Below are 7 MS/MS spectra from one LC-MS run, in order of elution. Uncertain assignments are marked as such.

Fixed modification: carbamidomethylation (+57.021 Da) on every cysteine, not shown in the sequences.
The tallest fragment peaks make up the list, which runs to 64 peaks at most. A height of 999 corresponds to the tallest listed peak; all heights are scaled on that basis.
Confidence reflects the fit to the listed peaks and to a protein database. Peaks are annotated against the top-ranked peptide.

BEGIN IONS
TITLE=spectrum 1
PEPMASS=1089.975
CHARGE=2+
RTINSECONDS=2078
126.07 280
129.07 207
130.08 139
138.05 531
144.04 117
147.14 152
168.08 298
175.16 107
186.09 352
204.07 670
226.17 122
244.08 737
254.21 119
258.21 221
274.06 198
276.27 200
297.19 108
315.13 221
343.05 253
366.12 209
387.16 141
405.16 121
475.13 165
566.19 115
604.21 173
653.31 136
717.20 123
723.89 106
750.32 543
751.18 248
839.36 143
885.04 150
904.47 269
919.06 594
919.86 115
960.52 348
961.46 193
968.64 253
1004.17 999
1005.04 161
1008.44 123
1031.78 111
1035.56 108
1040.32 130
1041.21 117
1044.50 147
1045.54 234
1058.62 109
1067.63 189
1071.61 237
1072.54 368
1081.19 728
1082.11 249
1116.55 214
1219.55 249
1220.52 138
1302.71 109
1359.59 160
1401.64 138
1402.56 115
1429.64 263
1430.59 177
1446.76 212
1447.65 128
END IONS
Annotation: nothing assigned
Likeliest peptide: unassigned
Precursor neutral mass: 2177.935 Da

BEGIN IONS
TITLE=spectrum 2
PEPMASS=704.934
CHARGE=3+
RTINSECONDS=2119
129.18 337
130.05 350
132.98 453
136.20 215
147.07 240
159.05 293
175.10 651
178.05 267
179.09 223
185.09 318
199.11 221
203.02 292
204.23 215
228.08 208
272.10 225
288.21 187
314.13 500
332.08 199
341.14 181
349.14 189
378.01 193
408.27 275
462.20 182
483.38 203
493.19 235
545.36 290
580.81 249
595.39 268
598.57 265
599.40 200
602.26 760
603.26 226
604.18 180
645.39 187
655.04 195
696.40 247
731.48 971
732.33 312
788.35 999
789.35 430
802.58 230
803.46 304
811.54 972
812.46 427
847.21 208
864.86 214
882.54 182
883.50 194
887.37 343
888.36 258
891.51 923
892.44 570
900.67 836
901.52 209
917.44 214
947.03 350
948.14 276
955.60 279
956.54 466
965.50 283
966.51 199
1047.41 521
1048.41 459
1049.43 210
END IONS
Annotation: [(129.18, "y1-H2O"), (147.07, "y1"), (159.05, "W immonium"), (175.10, "a2"), (203.02, "b2"), (332.08, "b3"), (408.27, "y3"), (545.36, "y4"), (580.81, "y9^2+"), (602.26, "y5"), (603.26, "y5 isotope"), (645.39, "y10^2+"), (731.48, "y12^2+"), (788.35, "y6"), (789.35, "y6 isotope"), (811.54, "y13^2+"), (887.37, "y7"), (891.51, "y14^2+"), (1047.41, "y8")]
Likeliest peptide: DSECCGDQ[Deamidated]LCVWGHCTK
Probability: 0.95
Monoisotopic mass: 2111.7805 Da
Precursor neutral mass: 2111.780 Da

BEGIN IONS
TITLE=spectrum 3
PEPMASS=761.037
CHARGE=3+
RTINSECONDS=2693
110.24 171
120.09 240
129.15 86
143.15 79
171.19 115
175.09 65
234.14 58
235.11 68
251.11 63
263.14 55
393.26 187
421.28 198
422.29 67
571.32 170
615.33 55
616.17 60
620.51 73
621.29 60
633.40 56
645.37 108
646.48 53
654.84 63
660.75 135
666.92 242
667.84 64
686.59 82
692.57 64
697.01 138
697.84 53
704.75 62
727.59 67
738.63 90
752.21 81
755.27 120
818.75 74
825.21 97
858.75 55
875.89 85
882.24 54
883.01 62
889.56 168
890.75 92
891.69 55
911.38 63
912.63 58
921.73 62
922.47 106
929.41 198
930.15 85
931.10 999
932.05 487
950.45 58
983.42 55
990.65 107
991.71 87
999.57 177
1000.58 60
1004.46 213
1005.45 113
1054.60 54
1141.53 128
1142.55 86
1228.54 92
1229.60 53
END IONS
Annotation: [(143.15, "a2"), (171.19, "b2"), (175.09, "y1"), (393.26, "a4"), (421.28, "b4"), (422.29, "b4 isotope"), (633.40, "b6"), (645.37, "y5"), (646.48, "y5 isotope"), (666.92, "y17^3+"), (697.01, "b13^2+"), (752.21, "b14-H2O^2+"), (755.27, "parent-H2O^3+"), (818.75, "b15^2+"), (825.21, "y14^2+"), (875.89, "b16^2+"), (882.24, "y15^2+"), (889.56, "y7"), (890.75, "y7 isotope"), (911.38, "b8"), (931.10, "y16^2+"), (990.65, "y17-H2O^2+"), (999.57, "y17^2+"), (1004.46, "y8"), (1005.45, "y8 isotope"), (1141.53, "y9"), (1142.55, "y9 isotope"), (1228.54, "y10"), (1229.60, "y10 isotope")]
Likeliest peptide: AVIHPDYDAASHDQ[Deamidated]DIMLLR
Probability: 0.90
Monoisotopic mass: 2280.0845 Da
Precursor neutral mass: 2280.089 Da

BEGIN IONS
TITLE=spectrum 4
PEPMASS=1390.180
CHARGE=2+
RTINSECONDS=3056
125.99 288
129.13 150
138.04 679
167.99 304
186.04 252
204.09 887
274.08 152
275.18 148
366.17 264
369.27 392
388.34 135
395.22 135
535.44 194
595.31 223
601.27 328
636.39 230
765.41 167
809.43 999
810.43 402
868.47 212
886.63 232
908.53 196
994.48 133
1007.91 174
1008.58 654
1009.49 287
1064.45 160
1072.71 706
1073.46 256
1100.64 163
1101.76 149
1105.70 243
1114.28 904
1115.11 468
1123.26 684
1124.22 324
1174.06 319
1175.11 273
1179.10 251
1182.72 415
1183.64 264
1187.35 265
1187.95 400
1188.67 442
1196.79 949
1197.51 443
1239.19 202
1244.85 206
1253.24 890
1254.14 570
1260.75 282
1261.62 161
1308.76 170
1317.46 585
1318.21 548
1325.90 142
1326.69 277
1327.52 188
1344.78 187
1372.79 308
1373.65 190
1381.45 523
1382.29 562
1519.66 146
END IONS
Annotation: nothing assigned
Likeliest peptide: unidentified
Precursor neutral mass: 2778.345 Da

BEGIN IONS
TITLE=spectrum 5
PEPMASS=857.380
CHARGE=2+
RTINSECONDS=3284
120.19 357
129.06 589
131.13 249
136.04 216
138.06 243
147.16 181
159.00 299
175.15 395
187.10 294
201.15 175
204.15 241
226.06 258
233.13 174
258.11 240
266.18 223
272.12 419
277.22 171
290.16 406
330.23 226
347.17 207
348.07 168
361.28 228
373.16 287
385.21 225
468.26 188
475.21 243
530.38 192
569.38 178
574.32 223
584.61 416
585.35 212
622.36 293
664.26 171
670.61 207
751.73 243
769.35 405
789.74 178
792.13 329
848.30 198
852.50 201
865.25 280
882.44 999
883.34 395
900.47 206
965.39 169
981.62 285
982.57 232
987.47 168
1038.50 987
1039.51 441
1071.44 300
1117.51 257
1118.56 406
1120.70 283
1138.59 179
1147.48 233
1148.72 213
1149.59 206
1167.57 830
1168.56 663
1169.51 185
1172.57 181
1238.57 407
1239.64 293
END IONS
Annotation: [(120.19, "F immonium"), (159.00, "a2"), (175.15, "y1"), (187.10, "b2"), (272.12, "y2-H2O"), (290.16, "y2"), (347.17, "b3 or y3"), (475.21, "y4"), (584.61, "y10^2+"), (622.36, "y5"), (769.35, "y6"), (848.30, "parent-H2O^2+"), (882.44, "y7"), (883.34, "y7 isotope"), (981.62, "y8"), (1038.50, "y9"), (1039.51, "y9 isotope"), (1167.57, "y10"), (1168.56, "y10 isotope"), (1238.57, "y11")]
Likeliest peptide: GECQ[Deamidated]AEGVLFFQGDR
Probability: 0.90
Monoisotopic mass: 1712.7464 Da
Precursor neutral mass: 1712.745 Da

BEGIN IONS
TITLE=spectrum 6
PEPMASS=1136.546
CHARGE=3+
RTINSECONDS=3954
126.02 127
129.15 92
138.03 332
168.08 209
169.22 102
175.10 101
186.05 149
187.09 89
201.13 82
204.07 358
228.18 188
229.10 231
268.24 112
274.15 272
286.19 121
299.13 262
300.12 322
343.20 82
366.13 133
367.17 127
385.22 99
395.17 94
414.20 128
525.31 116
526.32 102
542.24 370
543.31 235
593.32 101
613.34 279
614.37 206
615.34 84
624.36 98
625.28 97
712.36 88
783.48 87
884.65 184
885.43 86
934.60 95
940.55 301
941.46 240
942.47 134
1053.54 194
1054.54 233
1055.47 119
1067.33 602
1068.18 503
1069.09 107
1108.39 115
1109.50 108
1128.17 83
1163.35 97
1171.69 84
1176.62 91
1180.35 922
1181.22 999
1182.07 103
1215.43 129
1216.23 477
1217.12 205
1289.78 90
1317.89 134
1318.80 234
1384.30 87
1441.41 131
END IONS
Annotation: [(138.03, "y2^2+"), (175.10, "y1"), (228.18, "b2"), (274.15, "y2"), (299.13, "b3"), (395.17, "b4-NH3"), (542.24, "y5"), (613.34, "y6"), (624.36, "b6-H2O"), (712.36, "y7"), (940.55, "y9"), (1053.54, "y10"), (1067.33, "y21^2+"), (1180.35, "y23^2+"), (1215.43, "y24^2+"), (1317.89, "y26^2+")]
Likeliest peptide: VQALN[Deamidated]DMGFAPEPAVVMGHSGEDLPMVAPGNVR as its M+1 isotope
Probability: 0.65
Lower-ranked matches: VQALNDMGFAPEPAVVMGHSGEDLPMVAPGN[Deamidated]VR as its M+1 isotope (0.15); VQ[Deamidated]ALNDMGFAPEPAVVMGHSGEDLPMVAPGN[Deamidated]VR (0.05); another sequence or form (0.15)
Precursor neutral mass: 3406.616 Da (M+1 peak)

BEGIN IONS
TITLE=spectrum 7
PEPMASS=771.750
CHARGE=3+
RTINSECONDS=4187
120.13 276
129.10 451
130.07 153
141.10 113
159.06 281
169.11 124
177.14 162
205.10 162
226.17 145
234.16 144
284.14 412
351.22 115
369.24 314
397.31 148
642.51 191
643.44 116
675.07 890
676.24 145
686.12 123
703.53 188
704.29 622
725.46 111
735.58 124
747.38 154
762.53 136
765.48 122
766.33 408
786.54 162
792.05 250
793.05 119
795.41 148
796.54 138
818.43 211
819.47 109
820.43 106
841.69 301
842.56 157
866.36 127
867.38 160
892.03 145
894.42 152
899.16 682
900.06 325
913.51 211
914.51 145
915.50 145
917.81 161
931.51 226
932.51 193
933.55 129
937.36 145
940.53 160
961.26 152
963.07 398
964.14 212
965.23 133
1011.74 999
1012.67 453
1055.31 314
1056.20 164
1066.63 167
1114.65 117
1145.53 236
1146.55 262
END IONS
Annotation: [(120.13, "F immonium"), (159.06, "W immonium"), (177.14, "a2"), (205.10, "b2"), (642.51, "y5 or y16^3+"), (675.07, "y17^3+"), (686.12, "y11^2+"), (735.58, "y12^2+"), (786.54, "y7"), (792.05, "y13^2+"), (841.69, "y14^2+"), (899.16, "y15^2+"), (915.50, "y8"), (963.07, "y16^2+"), (1011.74, "y17^2+"), (1055.31, "y18^2+")]
Likeliest peptide: GFSPKDVLVRWLQ[Deamidated]GSQELPR
Probability: 0.95
Monoisotopic mass: 2312.2277 Da
Precursor neutral mass: 2312.228 Da

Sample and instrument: Organism: Homo sapiens. Sample details: material: cerebrospinal fluid; clinical group: non-pregnant. Digested with trypsin. Spectra were acquired by HCD fragmentation; the instrument was Orbitrap Fusion Lumos. Low-resolution MS/MS; allow 0.5 m/z on fragment masses.